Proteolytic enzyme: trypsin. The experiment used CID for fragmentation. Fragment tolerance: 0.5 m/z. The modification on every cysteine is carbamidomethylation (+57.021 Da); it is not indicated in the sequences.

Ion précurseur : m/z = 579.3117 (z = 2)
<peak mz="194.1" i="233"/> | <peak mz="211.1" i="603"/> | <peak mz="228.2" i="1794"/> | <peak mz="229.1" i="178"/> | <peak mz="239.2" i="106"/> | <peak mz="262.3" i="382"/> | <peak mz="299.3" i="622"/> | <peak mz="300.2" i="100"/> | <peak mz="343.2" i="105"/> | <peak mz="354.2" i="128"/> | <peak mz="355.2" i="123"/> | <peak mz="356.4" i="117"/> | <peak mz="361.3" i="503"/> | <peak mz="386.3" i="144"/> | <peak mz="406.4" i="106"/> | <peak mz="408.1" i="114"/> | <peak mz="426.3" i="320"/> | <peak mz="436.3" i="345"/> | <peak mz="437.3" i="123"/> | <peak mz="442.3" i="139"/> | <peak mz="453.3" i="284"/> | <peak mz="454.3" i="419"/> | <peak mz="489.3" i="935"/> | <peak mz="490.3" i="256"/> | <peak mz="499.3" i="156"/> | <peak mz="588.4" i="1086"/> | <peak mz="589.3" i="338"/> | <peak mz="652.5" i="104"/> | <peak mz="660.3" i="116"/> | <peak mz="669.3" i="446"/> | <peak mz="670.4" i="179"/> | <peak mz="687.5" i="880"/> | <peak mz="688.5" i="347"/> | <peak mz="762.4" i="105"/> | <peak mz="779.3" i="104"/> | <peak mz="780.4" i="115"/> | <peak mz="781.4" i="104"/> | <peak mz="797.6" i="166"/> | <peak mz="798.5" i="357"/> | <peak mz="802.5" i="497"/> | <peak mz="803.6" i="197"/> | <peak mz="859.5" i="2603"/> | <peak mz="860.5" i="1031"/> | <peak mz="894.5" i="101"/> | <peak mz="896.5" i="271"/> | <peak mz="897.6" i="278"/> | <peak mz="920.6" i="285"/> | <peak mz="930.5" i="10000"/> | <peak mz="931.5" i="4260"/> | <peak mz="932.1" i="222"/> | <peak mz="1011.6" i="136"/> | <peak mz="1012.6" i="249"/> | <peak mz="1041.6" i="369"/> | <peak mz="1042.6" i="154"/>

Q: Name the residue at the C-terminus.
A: K, lysine.

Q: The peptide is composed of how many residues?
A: 11 residues long.

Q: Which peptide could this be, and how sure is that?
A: VQAGDVVQVDK
Est. probability: 0.99

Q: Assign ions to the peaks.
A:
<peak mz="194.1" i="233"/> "?" | <peak mz="211.1" i="603"/> "b2-NH3" | <peak mz="228.2" i="1794"/> "b2" | <peak mz="229.1" i="178"/> "?" | <peak mz="239.2" i="106"/> "?" | <peak mz="262.3" i="382"/> "y2" | <peak mz="299.3" i="622"/> "b3" | <peak mz="300.2" i="100"/> "?" | <peak mz="343.2" i="105"/> "?" | <peak mz="354.2" i="128"/> "?" | <peak mz="355.2" i="123"/> "?" | <peak mz="356.4" i="117"/> "?" | <peak mz="361.3" i="503"/> "y3" | <peak mz="386.3" i="144"/> "?" | <peak mz="406.4" i="106"/> "?" | <peak mz="408.1" i="114"/> "?" | <peak mz="426.3" i="320"/> "?" | <peak mz="436.3" i="345"/> "?" | <peak mz="437.3" i="123"/> "?" | <peak mz="442.3" i="139"/> "?" | <peak mz="453.3" i="284"/> "b5-H2O" | <peak mz="454.3" i="419"/> "b5-NH3" | <peak mz="489.3" i="935"/> "y4" | <peak mz="490.3" i="256"/> "y4 isotope" | <peak mz="499.3" i="156"/> "?" | <peak mz="588.4" i="1086"/> "y5" | <peak mz="589.3" i="338"/> "y5 isotope" | <peak mz="652.5" i="104"/> "?" | <peak mz="660.3" i="116"/> "?" | <peak mz="669.3" i="446"/> "b7" | <peak mz="670.4" i="179"/> "?" | <peak mz="687.5" i="880"/> "y6" | <peak mz="688.5" i="347"/> "y6 isotope" | <peak mz="762.4" i="105"/> "?" | <peak mz="779.3" i="104"/> "?" | <peak mz="780.4" i="115"/> "?" | <peak mz="781.4" i="104"/> "?" | <peak mz="797.6" i="166"/> "?" | <peak mz="798.5" i="357"/> "?" | <peak mz="802.5" i="497"/> "y7" | <peak mz="803.6" i="197"/> "y7 isotope" | <peak mz="859.5" i="2603"/> "y8" | <peak mz="860.5" i="1031"/> "y8 isotope" | <peak mz="894.5" i="101"/> "?" | <peak mz="896.5" i="271"/> "b9" | <peak mz="897.6" i="278"/> "?" | <peak mz="920.6" i="285"/> "?" | <peak mz="930.5" i="10000"/> "y9" | <peak mz="931.5" i="4260"/> "y9 isotope" | <peak mz="932.1" i="222"/> "?" | <peak mz="1011.6" i="136"/> "?" | <peak mz="1012.6" i="249"/> "?" | <peak mz="1041.6" i="369"/> "y10-NH3" | <peak mz="1042.6" i="154"/> "y10-NH3 isotope"

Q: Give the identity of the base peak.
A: m/z 930.5, ion y9, the last 9 residues (AGDVVQVDK), charge 1+.